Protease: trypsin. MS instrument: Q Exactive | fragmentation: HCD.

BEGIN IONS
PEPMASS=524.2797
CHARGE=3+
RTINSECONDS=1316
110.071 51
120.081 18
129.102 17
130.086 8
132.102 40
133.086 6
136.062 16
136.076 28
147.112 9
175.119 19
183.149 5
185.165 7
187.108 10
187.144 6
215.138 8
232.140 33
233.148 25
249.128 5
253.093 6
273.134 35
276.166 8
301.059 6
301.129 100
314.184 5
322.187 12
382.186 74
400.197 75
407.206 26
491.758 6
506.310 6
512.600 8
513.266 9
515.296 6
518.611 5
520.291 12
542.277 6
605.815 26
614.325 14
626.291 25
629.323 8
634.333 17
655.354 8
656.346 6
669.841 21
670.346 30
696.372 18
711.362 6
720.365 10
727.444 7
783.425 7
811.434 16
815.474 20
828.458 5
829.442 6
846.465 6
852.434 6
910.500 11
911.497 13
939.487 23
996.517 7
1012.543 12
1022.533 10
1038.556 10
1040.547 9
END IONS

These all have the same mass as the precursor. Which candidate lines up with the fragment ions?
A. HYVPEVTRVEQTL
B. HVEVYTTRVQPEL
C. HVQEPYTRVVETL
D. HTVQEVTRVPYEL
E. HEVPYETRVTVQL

Choice A (HYVPEVTRVEQTL).

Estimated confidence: 99%
Fragment annotation: [(110.071, "immonium H"), (132.102, "y1"), (136.076, "immonium Y"), (215.138, "y2-H2O"), (233.148, "y2"), (249.128, "b4++"), (273.134, "a2"), (301.129, "b2"), (382.186, "b3-H2O"), (400.197, "b3"), (491.758, "b8++"), (605.815, "b10++"), (626.291, "b5"), (669.841, "b11++"), (670.346, "b11++ 13C"), (711.362, "b12-H2O++"), (720.365, "b12++"), (828.458, "y7-H2O"), (829.442, "y7-NH3"), (846.465, "y7")]